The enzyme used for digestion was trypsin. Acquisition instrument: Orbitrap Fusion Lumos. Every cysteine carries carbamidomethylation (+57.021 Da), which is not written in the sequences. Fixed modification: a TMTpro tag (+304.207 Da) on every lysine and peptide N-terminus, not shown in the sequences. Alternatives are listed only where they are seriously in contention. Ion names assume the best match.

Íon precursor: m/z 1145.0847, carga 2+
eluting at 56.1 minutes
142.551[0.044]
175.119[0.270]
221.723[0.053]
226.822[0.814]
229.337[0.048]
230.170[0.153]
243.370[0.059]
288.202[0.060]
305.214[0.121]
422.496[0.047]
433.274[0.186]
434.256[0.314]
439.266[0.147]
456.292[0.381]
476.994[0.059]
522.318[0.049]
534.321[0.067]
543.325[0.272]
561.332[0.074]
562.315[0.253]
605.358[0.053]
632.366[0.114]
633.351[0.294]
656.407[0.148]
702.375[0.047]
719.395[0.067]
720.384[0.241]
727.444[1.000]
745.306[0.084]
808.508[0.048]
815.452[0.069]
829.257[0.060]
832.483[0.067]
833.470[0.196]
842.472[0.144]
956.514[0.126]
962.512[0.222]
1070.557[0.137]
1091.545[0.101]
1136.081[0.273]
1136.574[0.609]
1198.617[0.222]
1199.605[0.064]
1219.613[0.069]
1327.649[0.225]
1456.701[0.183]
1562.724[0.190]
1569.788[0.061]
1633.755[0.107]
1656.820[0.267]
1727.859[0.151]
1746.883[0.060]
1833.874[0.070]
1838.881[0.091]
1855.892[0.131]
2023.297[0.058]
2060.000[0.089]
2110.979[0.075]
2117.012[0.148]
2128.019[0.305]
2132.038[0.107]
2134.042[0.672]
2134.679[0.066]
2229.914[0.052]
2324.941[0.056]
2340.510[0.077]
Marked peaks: 175.119 is y1 +R; 288.202 is y2 +I; 456.292 is y4 +PA; 543.325 is y5 +S; 656.407 is y6 +L; 727.444 is y7 +A; 842.472 is y8 +D; 956.514 is y9 +N; 1070.557 is y10 +N; 1198.617 is y11 +Q; 1327.649 is y12 +E; 1456.701 is y13 +E; 1569.788 is y14 +L; 1656.820 is y15 +S; 1727.859 is y16 +A; 434.256 is b1 +Q[Deamidated]; 562.315 is b2 +Q; 633.351 is b3 +A; 720.384 is b4 +S; 833.470 is b5 +L; 962.512 is b6 +E; 1091.545 is b7 +E; 1219.613 is b8 +Q; 1562.724 is b11 +NND; 1633.755 is b12 +A; 1833.874 is b14 +LS; 439.266 is y4-NH3; 1838.881 is y17-NH3; 702.375 is b4-H2O; 815.452 is b5-H2O; 534.321 is a2; 605.358 is a3; 1136.081 is precursor-H2O++; 1136.574 is precursor-NH3++; 305.214 is tag ion
Proposed peptide: Q[Deamidated]QASLEEQNNDALSPAIR
Reliability: strong, 90%
Could also be: QQ[Deamidated]ASLEEQNNDALSPAIR (very weak, 10%)
Modifications: deamidation on Q1
Formula: C89[13C]7H158N26[15N]2O36
Calculated monoisotopic mass: 2288.1569 Da
Error: -0.9 ppm
Intensity explained: 64%
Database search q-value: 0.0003
Precursor neutral mass: 2288.155 Da